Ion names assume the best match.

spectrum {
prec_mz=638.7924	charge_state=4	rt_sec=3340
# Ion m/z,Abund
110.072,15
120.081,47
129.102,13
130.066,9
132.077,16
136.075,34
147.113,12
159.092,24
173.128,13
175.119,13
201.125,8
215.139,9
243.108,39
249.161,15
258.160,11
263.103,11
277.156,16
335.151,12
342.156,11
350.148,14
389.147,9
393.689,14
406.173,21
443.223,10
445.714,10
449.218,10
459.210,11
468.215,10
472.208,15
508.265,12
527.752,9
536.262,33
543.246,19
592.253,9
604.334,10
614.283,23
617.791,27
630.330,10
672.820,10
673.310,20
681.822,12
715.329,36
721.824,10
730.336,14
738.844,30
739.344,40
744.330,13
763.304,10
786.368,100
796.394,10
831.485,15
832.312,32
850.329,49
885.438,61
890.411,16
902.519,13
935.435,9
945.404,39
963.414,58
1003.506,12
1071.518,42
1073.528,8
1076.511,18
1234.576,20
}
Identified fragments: 175.12 -> y1 +R, 335.15 -> y2 +C[+57.0215], 472.21 -> y3 +H, 543.25 -> y4 +A, 614.28 -> y5 +A, 715.33 -> y6 +T, 786.37 -> y7 +A, 393.69 -> y7 2+, 885.44 -> y8 +V, 443.22 -> y8 2+, 1071.52 -> y9 +W, 536.26 -> y9 2+, 1234.58 -> y10 +Y, 617.79 -> y10 2+, 681.82 -> y11 2+ +Q, 738.84 -> y12 2+ +N, 342.16 -> b3 +GFH, 763.30 -> b7, 850.33 -> b8 +S, 963.41 -> b9 +L, 1076.51 -> b10 +I, 527.75 -> y9-NH3 2+, 672.82 -> y11-H2O 2+, 673.31 -> y11-NH3 2+, 730.34 -> y12-NH3 2+, 832.31 -> b8-H2O, 945.40 -> b9-H2O, 173.13 -> int. SL-CO, 201.13 -> int. SL, 243.11 -> int. NQ, 350.15 -> int. YW, 406.17 -> int. NQY, 449.22 -> int. YWV, 592.25 -> int. NQYW, 110.07 -> imm(H), 120.08 -> imm(F), 136.08 -> imm(Y), 159.09 -> imm(W), 739.34 -> y12 2+ iso1
Possible peptides:
#1 GFHFC[+57.0215]GGSLINQYWVATAAHC[+57.0215]R	very likely
PTMs: carbamidomethylation on C5 and carbamidomethylation on C21
Calculated mass: 2551.1638 Da
Cleavages seen: 16 of 21
Protein match: Chymotrypsin-like (LOC118300596, A0A8D2ZEY3)
Protein's organism: Scophthalmus maximus
Order not fixed by the main ion series: G1-H3, F4-G7

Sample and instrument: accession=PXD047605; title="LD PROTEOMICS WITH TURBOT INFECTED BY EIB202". Derived from Scophthalmus maximus. Recorded for this sample: material: liver lipid droplets; time: 48 hours post-injection; treatment: PBS injection (control). Cleaved with trypsin. Fragmentation was carried out by HCD, with Q Exactive HF as the instrument.